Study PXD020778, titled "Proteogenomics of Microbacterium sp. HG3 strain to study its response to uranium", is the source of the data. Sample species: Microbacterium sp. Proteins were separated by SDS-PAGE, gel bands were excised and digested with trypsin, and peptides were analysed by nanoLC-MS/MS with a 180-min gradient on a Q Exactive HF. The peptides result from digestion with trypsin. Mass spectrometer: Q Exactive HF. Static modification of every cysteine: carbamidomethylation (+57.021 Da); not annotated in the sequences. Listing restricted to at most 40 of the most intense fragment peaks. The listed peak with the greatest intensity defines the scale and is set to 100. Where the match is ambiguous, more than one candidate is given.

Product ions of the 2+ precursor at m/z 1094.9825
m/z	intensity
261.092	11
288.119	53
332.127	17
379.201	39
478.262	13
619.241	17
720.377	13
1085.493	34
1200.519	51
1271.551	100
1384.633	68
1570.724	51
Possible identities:
#1 TADMEAWLADSDYNQVTMK, 0.99
Mods: none
Matched intensity: 100%
Bond coverage: 9 of 18
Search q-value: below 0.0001
Ion assignments:
261.092,internal ME
288.119,b3
332.127,internal MEA
379.201,y3
478.262,y4
619.241,b6
720.377,y6
1085.493,y9
1200.519,y10
1271.551,y11
1384.633,y12
1570.724,y13